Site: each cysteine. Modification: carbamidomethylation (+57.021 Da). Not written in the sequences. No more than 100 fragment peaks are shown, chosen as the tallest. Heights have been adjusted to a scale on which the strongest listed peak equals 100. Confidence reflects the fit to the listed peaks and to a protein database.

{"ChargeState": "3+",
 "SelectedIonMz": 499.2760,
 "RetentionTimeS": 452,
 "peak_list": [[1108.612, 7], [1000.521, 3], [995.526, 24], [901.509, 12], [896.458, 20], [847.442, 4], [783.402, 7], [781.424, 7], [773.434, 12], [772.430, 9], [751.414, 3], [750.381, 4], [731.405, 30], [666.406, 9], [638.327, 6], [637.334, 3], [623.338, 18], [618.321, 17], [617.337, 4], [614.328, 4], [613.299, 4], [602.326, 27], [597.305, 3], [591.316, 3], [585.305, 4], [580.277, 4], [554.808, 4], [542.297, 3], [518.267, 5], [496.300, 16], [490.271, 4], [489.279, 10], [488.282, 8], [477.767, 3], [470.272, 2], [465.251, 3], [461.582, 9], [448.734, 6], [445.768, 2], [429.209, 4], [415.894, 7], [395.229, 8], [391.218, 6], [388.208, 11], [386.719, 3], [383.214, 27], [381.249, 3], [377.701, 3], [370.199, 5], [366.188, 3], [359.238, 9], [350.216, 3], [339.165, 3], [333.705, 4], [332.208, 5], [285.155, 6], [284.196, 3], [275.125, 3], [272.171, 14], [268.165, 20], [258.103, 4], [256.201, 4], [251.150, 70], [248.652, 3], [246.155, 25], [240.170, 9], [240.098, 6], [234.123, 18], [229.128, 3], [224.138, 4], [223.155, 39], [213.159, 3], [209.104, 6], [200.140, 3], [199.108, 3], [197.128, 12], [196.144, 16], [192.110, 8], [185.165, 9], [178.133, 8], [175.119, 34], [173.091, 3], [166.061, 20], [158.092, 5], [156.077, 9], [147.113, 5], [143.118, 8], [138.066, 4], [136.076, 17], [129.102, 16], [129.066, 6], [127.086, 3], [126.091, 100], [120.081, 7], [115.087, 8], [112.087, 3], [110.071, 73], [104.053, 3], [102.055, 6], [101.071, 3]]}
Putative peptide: LHHLVDDK[Acetyl]LHAR
Confidence in the match: 0.99
Mods: acetylation on K8
Formula: C66H106N22O18
Error: +0.4 ppm
Explained intensity: 56%
Bond coverage: 11 of 11
Protein: DNA-directed RNA polymerase subunit beta (rpoB, Q9L0L0)
Residues: 1018-1029
Protein's organism: Streptomyces coelicolor
Neutral mass: 1494.806 Da
Residues the ladder does not order: none
Marked peaks: 175.119 y1+; 246.155 y2+; 383.214 y3+; 192.110 y3++; 496.300 y4+; 248.652 y4++; 666.406 y5+; 333.705 y5++; 781.424 y6+; 391.218 y6++; 896.458 y7+; 448.734 y7++; 995.526 y8+; 1108.612 y9+; 554.808 y9++; 623.338 y10++; 415.894 y10+++; 461.582 y11+++; 251.150 b2+; 388.208 b3+; 1000.521 b8+; 158.092 y1-NH3+; 229.128 y2-NH3+; 366.188 y3-NH3+; 614.328 y10-H2O++; 370.199 b3-H2O+; 223.155 a2+; 185.165 int. LV-CO; 209.104 int. HA; 213.159 int. LV; 256.201 int. K[Acetyl]L-CO; 275.125 int. HH; 284.196 int. K[Acetyl]L; 350.216 int. HLV; 110.071 immonium H; 112.087 immonium R-NH3; 126.091 immonium K(ac)-NH3; 143.118 immonium K(ac)

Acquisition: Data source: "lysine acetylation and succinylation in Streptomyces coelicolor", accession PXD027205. Source species: Streptomyces coelicolor. Experimental condition: strain: M145; material: mycelium cells; medium: TSB with 50 mM glucose; time: log phase, 2 days. Proteins were digested with trypsin. Spectra from Q Exactive HF-X, fragmentation method HCD.